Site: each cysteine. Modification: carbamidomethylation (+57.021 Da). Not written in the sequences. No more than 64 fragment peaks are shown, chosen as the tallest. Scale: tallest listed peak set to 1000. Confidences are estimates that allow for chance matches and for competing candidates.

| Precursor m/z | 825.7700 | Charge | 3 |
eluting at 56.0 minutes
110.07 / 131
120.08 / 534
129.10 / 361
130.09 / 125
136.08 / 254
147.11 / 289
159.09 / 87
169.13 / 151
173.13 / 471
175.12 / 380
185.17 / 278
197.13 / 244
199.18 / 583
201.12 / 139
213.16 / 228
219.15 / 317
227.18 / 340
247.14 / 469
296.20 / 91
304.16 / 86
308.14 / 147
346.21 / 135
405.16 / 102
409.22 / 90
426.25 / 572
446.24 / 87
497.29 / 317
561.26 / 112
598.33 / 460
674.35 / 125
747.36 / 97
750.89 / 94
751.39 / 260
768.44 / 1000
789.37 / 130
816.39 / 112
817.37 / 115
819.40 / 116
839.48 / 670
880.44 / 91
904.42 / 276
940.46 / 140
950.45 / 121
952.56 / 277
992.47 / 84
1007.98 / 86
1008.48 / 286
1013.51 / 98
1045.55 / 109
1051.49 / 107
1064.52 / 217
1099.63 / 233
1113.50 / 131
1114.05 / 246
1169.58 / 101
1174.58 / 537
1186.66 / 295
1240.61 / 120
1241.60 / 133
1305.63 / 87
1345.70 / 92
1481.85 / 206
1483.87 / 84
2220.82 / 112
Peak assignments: 110.07 = imm(H), 120.08 = imm(F), 175.12 = y1, 296.20 = PVV internal, 405.16 = b3-H2O, 409.22 = y4-NH3, 426.25 = y4, 497.29 = y5, 598.33 = y6, 768.44 = y8, 839.48 = y9, 952.56 = y10, 1099.63 = y11, 1186.66 = y12, 1481.85 = y15
Matches:
- (+43.01)-QHNSGPNSKPVVSFIAGLTAPPGR selected as M+1	fair
- (+43.01)-QHNSGPN(+0.98)SKPVVSFIAGLTAPPGR	speculative
- (+43.01)-QHN(+0.98)SGPNSKPVVSFIAGLTAPPGR	speculative
Protein's organism: Homo sapiens; Measured neutral mass: 2474.288 Da (M+1 peak)

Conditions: Biological source: Homo sapiens. Enzyme used for proteolysis: trypsin. Fragment ions were generated by HCD.